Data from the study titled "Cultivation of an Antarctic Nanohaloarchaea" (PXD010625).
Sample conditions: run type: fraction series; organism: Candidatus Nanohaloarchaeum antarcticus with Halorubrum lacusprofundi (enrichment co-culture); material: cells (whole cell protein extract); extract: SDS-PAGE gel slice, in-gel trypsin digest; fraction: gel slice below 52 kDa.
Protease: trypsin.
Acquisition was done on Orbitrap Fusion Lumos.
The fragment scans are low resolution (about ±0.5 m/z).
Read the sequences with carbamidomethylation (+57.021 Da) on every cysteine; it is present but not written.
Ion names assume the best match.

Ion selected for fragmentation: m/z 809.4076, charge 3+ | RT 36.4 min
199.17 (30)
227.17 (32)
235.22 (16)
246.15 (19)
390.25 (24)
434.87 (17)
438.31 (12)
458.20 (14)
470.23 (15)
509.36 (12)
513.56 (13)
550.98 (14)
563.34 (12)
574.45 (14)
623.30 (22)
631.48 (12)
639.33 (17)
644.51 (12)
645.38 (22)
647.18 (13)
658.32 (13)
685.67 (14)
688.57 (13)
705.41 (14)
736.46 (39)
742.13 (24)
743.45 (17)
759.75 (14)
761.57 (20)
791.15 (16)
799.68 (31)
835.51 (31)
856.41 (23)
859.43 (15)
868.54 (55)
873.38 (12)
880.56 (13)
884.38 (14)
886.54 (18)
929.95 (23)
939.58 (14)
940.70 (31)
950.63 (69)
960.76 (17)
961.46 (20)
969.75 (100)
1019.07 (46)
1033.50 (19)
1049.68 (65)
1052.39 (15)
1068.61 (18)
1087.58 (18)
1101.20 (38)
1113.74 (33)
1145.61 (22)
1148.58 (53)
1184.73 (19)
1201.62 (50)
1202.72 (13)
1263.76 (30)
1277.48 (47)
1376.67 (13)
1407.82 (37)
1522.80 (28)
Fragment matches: 969.75 is y18++ | 950.63 is y8+ | 1049.68 is y9+ | 1148.58 is y10+ | 1019.07 is y19++ | 736.46 is y6+ | 1407.82 is y13+ | 227.17 is b2+ | 940.70 is y17++ | 835.51 is y7+ | 1263.76 is y11+ | 199.17 is a2+ | 1522.80 is y14+ | 390.25 is b3+ | 623.30 is y5+ | 886.54 is b8-H2O+ | 470.23 is y13+++ | 884.38 is y16++ | 438.31 is y3+ | 509.36 is y4+
Top candidate: LLYVGNEDDGSDVVDVLNAYKK, very strong
Calculated mass: 2425.2013 Da
Precursor error: -0.1 ppm
Intensity explained: 45%
Backbone bonds with an ion: 16 of 21
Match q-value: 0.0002
Measured neutral mass: 2425.201 Da
Residues whose order the peaks leave open: E7-D8, G10-S11, Y20-K22